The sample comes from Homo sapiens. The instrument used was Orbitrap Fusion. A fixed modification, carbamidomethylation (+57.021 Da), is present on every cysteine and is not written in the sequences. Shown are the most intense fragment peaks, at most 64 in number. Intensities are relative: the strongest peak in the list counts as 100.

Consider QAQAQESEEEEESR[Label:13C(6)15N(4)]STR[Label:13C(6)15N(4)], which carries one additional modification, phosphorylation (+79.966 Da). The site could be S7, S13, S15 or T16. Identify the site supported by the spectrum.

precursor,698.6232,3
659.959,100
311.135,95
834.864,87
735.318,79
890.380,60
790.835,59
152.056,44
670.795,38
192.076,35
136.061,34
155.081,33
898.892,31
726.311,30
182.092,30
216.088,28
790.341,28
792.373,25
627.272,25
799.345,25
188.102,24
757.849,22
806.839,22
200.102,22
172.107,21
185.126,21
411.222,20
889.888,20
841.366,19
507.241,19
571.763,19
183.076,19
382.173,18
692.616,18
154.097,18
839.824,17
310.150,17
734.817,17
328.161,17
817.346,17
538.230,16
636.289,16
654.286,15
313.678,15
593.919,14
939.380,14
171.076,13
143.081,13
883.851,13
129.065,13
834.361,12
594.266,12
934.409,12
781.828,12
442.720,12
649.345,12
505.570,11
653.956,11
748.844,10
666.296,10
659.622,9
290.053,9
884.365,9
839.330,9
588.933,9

The modification lies on S7, hence QAQAQES[Phospho]EEEEESR[Label:13C(6)15N(4)]STR[Label:13C(6)15N(4)]. S7 accounts for y8^2 at 507.241, y9^2 at 571.763 and y10^2 at 636.289, which S13 cannot do. Judged by y8^2 at 507.241, y9^2 at 571.763 and y10^2 at 636.289, the fit is to S7 and not to S15. Fits S7, not T16: y8^2 at 507.241, y9^2 at 571.763 and y10^2 at 636.289.

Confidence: 99%
Identified fragments: 172.107 a2 | 182.092 b2-H2O | 183.076 b2-NH3 | 185.126 y1 | 200.102 b2 | 310.150 b3-H2O | 311.135 b3-NH3 | 313.678 y5^2 | 328.161 b3 | 382.173 b4-NH3 | 442.720 y7^2 | 507.241 y8^2 | 571.763 y9^2 | 627.272 y10-H2O^2 | 636.289 y10^2 | 670.795 y11-H3PO4^2 | 692.616 parent-H2O^3 | 735.318 y12-H3PO4^2 | 799.345 y13-H3PO4^2 | 834.864 y14-H3PO4^2 | 839.330 y13-H2O^2 | 839.824 y13-NH3^2 | 883.851 y14^2 | 884.365 y14^2 iso1 | 898.892 y15-H3PO4^2 | 934.409 y16-H3PO4^2